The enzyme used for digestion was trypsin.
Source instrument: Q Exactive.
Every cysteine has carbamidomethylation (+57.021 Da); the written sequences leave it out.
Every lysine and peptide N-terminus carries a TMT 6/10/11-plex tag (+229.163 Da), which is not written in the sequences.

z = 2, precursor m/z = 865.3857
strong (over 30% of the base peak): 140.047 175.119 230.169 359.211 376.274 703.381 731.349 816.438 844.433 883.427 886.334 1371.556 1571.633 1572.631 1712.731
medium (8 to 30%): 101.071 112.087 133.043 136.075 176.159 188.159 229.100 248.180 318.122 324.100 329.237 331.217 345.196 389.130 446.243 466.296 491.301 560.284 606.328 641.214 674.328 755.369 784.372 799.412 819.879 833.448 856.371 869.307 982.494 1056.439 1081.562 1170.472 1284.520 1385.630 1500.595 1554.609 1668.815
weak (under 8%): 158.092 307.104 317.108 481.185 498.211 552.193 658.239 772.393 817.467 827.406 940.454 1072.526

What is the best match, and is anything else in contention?
ESNNGIPMCYCR - 99%

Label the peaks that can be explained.
112.087: imm. R-NH3, 133.043: imm. C(cam), 136.075: imm. Y, 158.092: y1-NH3+, 175.119: y1+, 230.169: whole tag, 318.122: y2-NH3+, 331.217: a1+, 359.211: b1+, 389.130: PMC internal, 446.243: b2+, 481.185: y3-NH3+, 498.211: y3+, 552.193: PMCY internal, 560.284: b3+, 641.214: y4-NH3+, 658.239: y4+, 674.328: b4+, 731.349: b5+, 816.438: a6+, 827.406: b6-NH3+, 844.433: b6+, 856.371: precursor-H2O++, 869.307: y6-NH3+, 886.334: y6+, 1056.439: y8+, 1072.526: b8+, 1170.472: y9+, 1284.520: y10+, 1371.556: y11+

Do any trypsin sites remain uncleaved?
No missed cleavages.

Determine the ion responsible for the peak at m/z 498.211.
mz=498.211; ion=y3+; description=the last 3 residues (YCR), charge 1+

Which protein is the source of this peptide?
Anaphylatoxin-like domain-containing protein (NEMVEDRAFT_v1g202815, A7RVN3), residues 171 to 182.

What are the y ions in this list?
y1, y3, y4, y6, y8, y9, y10 and y11.